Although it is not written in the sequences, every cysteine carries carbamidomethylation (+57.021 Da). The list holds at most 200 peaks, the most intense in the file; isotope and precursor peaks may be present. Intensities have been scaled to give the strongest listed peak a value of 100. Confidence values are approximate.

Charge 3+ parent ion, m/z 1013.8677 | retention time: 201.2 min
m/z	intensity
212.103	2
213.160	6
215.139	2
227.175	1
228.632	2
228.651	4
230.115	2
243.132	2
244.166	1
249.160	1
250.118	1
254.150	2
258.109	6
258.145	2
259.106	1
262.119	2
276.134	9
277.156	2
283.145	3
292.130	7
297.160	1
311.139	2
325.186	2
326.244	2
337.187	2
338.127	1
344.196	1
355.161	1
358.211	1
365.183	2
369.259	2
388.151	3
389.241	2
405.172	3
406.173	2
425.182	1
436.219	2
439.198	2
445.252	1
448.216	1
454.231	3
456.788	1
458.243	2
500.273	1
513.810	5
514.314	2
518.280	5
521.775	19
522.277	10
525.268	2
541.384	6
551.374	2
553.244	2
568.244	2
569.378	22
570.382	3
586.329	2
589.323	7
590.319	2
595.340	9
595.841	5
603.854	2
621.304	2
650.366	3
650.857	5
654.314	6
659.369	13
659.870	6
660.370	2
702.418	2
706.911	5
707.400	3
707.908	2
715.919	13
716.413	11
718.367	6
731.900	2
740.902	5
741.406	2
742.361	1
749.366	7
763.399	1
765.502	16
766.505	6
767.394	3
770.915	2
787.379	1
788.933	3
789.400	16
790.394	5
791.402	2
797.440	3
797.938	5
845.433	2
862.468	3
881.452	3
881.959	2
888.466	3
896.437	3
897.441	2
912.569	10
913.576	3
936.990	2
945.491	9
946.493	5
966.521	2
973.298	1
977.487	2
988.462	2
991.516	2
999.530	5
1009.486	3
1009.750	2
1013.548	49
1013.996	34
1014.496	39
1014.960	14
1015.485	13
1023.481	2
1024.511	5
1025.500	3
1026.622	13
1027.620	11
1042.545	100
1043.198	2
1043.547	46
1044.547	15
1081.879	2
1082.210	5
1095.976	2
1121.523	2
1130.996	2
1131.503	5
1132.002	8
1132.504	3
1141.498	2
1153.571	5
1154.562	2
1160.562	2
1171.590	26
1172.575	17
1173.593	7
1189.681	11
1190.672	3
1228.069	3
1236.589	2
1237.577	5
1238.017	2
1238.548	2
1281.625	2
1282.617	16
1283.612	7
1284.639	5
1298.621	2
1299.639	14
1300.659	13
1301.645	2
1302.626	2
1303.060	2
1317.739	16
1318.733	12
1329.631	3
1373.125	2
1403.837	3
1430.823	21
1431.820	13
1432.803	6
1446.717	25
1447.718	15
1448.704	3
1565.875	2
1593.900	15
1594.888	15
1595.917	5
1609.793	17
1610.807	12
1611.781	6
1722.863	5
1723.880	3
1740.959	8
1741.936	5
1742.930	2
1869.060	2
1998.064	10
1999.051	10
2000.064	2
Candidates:
1) VIRSIPVFNYQLYFQEPGVAEAELEK: firm
Modified residues: none
Calculated monoisotopic mass: 3038.5753 Da
Error: +2.0 ppm
Bond coverage: 21 of 25
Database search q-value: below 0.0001
Species: Mus musculus
Peak assignments: 1042.545 y10, 1043.547 y10 isotope, 1171.590 y11, 1446.717 y13, 569.378 b5, 1430.823 b12, 521.775 y10^2+, 1609.793 y14, 789.400 y7, 1282.617 y12-NH3, 1317.739 b11, 765.502 b7, 1447.718 y13 isotope, 1593.900 b13, 1044.547 y10 2nd isotope, 1299.639 y12, 1026.622 b9, 1431.820 b12 isotope, 659.369 b11^2+, 715.919 b12^2+, 1610.807 y14 isotope, 1318.733 b11 isotope, 1027.620 b9 isotope, 1189.681 b10, 912.569 b8, 522.277 y10^2+ isotope, 1998.064 b16, 276.134 int. FQ, 595.340 b10^2+, 945.491 y9, 1740.959 b14, 1283.612 y12-NH3 isotope, 749.366 int. PVFNYQ, 589.323 y5, 292.130 int. YQ, 213.160 b2, 659.870 b11^2+ isotope, 766.505 b7 isotope, 258.109 int. QE, 718.367 y6, 541.384 a5, 706.911 b12-H2O^2+, 946.493 y9 isotope, 513.810 b9^2+, 1722.863 y15, 650.857 b11-NH3^2+, 999.530 b16^2+, 518.280 y4, 1153.571 y11-H2O, 595.841 b10^2+ isotope, 228.651 b4^2+, 888.466 y8, 454.231 int. PGVAE, 570.382 b5 isotope, 862.468 b14-NH3^2+, 1723.880 y15 isotope, 707.400 b12-NH3^2+, 797.440 b13^2+, 650.366 b11-H2O^2+, 788.933 b13-NH3^2+, 283.145 int. YF-CO, 913.576 b8 isotope, 568.244 int. YFQE, 258.145 y2-H2O, 262.119 int. FN, 621.304 int. PVFNY, 389.241 y3, 514.314 b9^2+ isotope, 406.173 int. NYQ, 1281.625 y12-H2O, 707.908 b12-NH3^2+ isotope, 458.243 int. PVFN, 311.139 int. YF, 436.219 y8-NH3^2+, 525.268 int. PGVAEA, 439.198 int. YFQ, 277.156 int. LY, 551.374 b5-H2O, 586.329 b10-H2O^2+, 254.150 int. PGV, 230.115 int. QE-CO, 325.186 int. PGVA, 660.370 b11^2+ 2nd isotope, 369.259 b3, 553.244 int. FNYQ, 344.196 int. PVF, 249.160 int. LY-CO, 425.182 int. FNY, 456.788 b8^2+, 500.273 y4-H2O, 355.161 int. QEP

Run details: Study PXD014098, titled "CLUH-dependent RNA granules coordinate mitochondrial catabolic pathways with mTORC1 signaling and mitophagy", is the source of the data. Sample: Mus musculus. Conditions of this sample: material: primary hepatocytes; genotype: liver-specific Cluh knockout. The protease used was trypsin. Fragmentation: HCD; instrument: Q Exactive.